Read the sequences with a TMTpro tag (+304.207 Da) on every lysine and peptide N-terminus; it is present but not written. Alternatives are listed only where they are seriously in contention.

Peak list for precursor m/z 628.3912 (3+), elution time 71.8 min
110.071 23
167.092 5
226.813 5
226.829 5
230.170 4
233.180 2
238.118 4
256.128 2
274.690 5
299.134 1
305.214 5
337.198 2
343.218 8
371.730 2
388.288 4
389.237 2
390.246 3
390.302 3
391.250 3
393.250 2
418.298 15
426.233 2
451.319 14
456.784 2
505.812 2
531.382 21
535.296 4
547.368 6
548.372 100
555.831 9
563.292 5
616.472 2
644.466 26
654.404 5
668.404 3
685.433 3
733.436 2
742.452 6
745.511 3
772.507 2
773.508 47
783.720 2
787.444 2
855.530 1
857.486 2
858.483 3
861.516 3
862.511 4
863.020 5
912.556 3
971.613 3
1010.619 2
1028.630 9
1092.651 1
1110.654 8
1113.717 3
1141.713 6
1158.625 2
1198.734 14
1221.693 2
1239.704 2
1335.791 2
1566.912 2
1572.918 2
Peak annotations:
y1 +K 451.319
y2 +P 548.372
y2 2+ 274.690
y3 +H 685.433
y3 2+ 343.218
y4 +G 742.452
y4 2+ 371.730
y5 +L 855.530
y6 +G 912.556
y6 2+ 456.784
y8 +PT 1110.654
y8 2+ 555.831
y9 +E 1239.704
y11 2+ +LI 733.436
b1 +L 418.298
b2 +L 531.382
b3 +I 644.466
b4 +E 773.508
b6 +PT 971.613
b7 +G 1028.630
b8 +L 1141.713
b9 +G 1198.734
b10 +H 1335.791
b10 2+ 668.404
y8-H2O 1092.651
y9-H2O 1221.693
b7-H2O 1010.619
a1 390.302
a3 616.472
a4 745.511
a8 1113.717
internal PTG-H2O 238.118
internal PTG 256.128
internal PTGLG 426.233
internal PTGLGH 563.292
imm H 110.071
tag ion 305.214
Call: LLIEPTGLGHPK
Match probability: 99%
Next best: -
Chemical formula: C75[13C]14H149N17[15N]4O22 | Monoisotopic mass: 1882.1537 Da | Precursor error: -1.0 ppm | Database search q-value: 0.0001

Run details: For digestion, trypsin was used. The spectra were recorded on Orbitrap Fusion Lumos.